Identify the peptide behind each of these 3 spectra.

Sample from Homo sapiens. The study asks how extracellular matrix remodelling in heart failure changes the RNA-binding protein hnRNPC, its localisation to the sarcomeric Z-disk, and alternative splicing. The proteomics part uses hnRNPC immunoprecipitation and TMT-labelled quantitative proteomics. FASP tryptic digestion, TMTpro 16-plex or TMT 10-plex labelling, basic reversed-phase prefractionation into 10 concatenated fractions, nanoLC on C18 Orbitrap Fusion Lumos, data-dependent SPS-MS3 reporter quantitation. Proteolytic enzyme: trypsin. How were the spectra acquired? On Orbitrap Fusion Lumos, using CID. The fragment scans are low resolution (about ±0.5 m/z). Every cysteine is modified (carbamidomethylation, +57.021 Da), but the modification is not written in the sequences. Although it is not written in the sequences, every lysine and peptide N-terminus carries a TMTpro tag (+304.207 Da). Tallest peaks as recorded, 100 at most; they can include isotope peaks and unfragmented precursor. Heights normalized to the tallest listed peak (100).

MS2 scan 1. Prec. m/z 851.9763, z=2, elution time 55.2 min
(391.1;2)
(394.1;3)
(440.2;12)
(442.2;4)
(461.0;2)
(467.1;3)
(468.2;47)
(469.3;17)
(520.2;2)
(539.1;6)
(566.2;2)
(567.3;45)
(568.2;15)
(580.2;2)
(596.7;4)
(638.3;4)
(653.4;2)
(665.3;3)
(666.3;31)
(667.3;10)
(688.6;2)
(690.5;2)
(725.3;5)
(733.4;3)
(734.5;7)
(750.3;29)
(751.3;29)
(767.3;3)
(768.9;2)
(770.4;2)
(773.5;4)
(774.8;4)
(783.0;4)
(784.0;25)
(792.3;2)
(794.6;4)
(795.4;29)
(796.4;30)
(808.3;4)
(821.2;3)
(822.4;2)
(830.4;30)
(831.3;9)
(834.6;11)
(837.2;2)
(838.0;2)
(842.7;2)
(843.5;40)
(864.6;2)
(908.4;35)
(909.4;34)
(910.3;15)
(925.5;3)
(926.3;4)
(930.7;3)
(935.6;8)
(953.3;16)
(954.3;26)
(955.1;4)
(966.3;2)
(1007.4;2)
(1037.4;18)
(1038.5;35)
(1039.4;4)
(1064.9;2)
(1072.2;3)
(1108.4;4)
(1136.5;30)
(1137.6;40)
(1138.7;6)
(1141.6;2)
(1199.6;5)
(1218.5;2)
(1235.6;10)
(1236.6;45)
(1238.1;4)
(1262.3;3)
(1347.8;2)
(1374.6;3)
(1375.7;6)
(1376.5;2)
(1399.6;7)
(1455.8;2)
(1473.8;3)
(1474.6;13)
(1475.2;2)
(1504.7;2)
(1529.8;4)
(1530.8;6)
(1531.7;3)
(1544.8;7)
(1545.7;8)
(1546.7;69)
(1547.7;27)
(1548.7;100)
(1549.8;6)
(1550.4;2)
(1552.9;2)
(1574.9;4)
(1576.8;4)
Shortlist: {"YVVEGTPGPGLGPR": "99%"}
Molecular formula: C71[13C]7H124N18[15N]2O22
Share of listed intensity explained: 31%
Bond coverage: 8 of 13
Matched peaks:
ion	m/z
y4	442.2
y7 +GPG	653.4
y8 +P	750.3
y10 +GT	908.4
y11 +E	1037.4
y12 +V	1136.5
y13 +V	1235.6
b1 +Y	468.2
b2 +V	567.3
b3 +V	666.3
b4 +E	795.4
b6 +GT	953.3
b11	1374.6
y13-NH3	1218.5
a1	440.2
a3	638.3
a4	767.3
a6	925.5
b1 iso1	469.3
b2 iso1	568.2
b3 iso1	667.3

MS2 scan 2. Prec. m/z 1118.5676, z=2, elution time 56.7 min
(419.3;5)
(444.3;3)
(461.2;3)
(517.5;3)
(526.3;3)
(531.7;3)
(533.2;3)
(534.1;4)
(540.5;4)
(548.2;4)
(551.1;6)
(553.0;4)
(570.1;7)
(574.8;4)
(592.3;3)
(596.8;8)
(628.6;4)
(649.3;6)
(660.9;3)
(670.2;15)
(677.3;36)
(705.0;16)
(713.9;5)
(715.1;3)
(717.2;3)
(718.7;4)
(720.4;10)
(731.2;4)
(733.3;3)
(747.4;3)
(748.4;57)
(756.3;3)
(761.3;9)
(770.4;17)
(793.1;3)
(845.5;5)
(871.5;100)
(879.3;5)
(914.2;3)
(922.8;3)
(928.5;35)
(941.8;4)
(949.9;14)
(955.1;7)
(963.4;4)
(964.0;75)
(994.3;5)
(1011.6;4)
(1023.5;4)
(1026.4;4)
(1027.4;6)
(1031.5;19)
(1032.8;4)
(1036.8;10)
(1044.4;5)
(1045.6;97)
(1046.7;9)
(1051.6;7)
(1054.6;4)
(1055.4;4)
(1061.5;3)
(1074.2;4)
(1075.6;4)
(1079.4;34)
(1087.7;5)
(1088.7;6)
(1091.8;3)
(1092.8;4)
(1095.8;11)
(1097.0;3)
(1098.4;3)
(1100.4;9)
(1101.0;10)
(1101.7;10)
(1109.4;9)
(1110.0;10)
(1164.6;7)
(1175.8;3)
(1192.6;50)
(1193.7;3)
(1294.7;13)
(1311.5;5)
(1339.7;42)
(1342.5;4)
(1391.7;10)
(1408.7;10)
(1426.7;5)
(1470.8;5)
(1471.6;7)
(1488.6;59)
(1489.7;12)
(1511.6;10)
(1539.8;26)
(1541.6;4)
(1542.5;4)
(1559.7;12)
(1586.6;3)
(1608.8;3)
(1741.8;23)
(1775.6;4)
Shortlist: {"RSEAPPHIFSISDNAYQ": "99%"}
Molecular formula: C93[13C]7H151N25[15N]2O31
Share of listed intensity explained: 72%
Bond coverage: 15 of 16
Matched peaks:
ion	m/z
y9	1044.4
y11 +HI	1294.7
y12 +P	1391.7
y13 +P	1488.6
y14 +A	1559.7
b1 +R	461.2
b2 +S	548.2
b3 +E	677.3
b4 +A	748.4
b5 +P	845.5
b7 +PH	1079.4
b8 +I	1192.6
b8(2+)	596.8
b9 +F	1339.7
b10 +S	1426.7
b11 +I	1539.8
b11(2+)	770.4
b13 +SD	1741.8
b13(2+)	871.5
b14(2+) +N	928.5
b15(2+) +A	964.0
b16(2+) +Y	1045.6
y5-H2O	592.3
y9-H2O	1026.4
y9-NH3	1027.4
y13-H2O	1470.8
y13-NH3	1471.6
y14-H2O	1541.6
b7-H2O	1061.5
b10-H2O	1408.7
b10-H2O(2+)	705.0
b12-H2O	1608.8
a4	720.4
a7	1051.6
a8	1164.6
precursor-H2O(2+)	1109.4
b8 iso1	1193.7
y13 iso1	1489.7
y14-H2O iso1	1542.5

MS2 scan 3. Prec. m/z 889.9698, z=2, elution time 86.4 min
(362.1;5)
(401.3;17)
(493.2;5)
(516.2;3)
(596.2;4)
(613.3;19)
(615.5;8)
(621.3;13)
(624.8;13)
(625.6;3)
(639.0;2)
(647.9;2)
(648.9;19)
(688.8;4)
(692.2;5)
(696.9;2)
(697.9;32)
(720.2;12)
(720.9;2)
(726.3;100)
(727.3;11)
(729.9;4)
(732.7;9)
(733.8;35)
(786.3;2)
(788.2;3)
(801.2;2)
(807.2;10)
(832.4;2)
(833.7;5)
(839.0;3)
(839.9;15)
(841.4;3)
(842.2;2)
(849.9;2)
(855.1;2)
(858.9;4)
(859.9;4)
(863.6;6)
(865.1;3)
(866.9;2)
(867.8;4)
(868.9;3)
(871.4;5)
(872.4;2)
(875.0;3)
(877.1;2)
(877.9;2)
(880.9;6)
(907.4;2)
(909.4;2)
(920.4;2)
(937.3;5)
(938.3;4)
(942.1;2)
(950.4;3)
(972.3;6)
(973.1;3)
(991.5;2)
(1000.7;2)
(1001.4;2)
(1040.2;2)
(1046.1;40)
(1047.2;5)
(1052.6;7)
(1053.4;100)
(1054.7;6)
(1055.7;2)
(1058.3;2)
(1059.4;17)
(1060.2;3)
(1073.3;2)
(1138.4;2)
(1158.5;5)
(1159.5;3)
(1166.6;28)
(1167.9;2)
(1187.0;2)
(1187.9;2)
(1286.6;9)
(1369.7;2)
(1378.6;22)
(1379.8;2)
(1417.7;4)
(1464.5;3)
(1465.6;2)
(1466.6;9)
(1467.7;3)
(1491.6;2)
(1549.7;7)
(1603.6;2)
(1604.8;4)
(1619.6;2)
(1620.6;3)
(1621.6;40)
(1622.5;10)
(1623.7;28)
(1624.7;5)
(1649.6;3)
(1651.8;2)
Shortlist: {"GMQVSMDIPDILR": "90%"}
Molecular formula: C70[13C]7H132N18[15N]2O23S2
Share of listed intensity explained: 48%
Bond coverage: 12 of 12
Matched peaks:
ion	m/z
y3 +ILR	401.3
y4 +D	516.2
y5 +P	613.3
y6 +I	726.3
y7 +D	841.4
y9 +SM	1059.4
y10 +V	1158.5
y11 +Q	1286.6
y12 +M	1417.7
b1 +G	362.1
b2 +M	493.2
b3 +Q	621.3
b4 +V	720.2
b5 +S	807.2
b7 +MD	1053.4
b8 +I	1166.6
b10 +PD	1378.6
b11 +I	1491.6
b12 +L	1604.8
y5-NH3	596.2
b6-H2O	920.4
precursor-H2O(2+)	880.9
y6 iso1	727.3
y9 iso1	1060.2
y10 iso1	1159.5
b10 iso1	1379.8